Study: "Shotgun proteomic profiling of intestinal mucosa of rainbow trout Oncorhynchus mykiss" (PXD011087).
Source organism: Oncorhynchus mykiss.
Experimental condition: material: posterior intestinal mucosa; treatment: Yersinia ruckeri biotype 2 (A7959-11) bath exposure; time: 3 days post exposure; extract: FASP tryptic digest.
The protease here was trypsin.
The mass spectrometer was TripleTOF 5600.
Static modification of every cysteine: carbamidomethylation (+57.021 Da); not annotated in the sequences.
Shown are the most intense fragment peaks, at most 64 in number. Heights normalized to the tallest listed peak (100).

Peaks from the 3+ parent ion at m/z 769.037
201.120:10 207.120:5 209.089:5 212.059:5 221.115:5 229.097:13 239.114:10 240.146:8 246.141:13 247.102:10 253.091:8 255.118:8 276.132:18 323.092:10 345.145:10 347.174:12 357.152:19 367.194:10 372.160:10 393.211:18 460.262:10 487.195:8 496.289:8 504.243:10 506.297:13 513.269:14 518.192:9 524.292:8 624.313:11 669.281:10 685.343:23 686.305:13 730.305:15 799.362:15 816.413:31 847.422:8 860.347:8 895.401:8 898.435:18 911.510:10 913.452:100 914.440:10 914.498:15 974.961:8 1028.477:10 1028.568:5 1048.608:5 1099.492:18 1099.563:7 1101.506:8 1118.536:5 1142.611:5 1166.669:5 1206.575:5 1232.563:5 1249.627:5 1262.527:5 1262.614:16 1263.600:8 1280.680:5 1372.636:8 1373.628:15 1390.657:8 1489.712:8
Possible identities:
#1 NNQFQALVQYADPMTAQHTK, probability 90%
Modifications: none
Explained intensity: 38%
Bond coverage: 9 of 19
Peak labels:
201.120 10 none
207.120 5 none
209.089 5 none
212.059 5 none
221.115 5 none
229.097 13 b2
239.114 10 none
240.146 8 none
246.141 13 none
247.102 10 none
253.091 8 none
255.118 8 none
276.132 18 none
323.092 10 none
345.145 10 none
347.174 12 int FQA
357.152 19 b3
367.194 10 none
372.160 10 none
393.211 18 none
460.262 10 none
487.195 8 b4-NH3
496.289 8 none
504.243 10 none
506.297 13 none
513.269 14 y4
518.192 9 none
524.292 8 none
624.313 11 none
669.281 10 none
685.343 23 none
686.305 13 none
730.305 15 none
799.362 15 b7-NH3
816.413 31 b7
847.422 8 none
860.347 8 none
895.401 8 none
898.435 18 b8-NH3
911.510 10 none
913.452 100 y8
914.440 10 none
914.498 15 none
974.961 8 none
1028.477 10 y9
1028.568 5 none
1048.608 5 none
1099.492 18 none
1099.563 7 none
1101.506 8 none
1118.536 5 none
1142.611 5 none
1166.669 5 none
1206.575 5 b10
1232.563 5 none
1249.627 5 none
1262.527 5 none
1262.614 16 none
1263.600 8 none
1280.680 5 none
1372.636 8 y12-H2O
1373.628 15 y12-NH3
1390.657 8 y12
1489.712 8 b13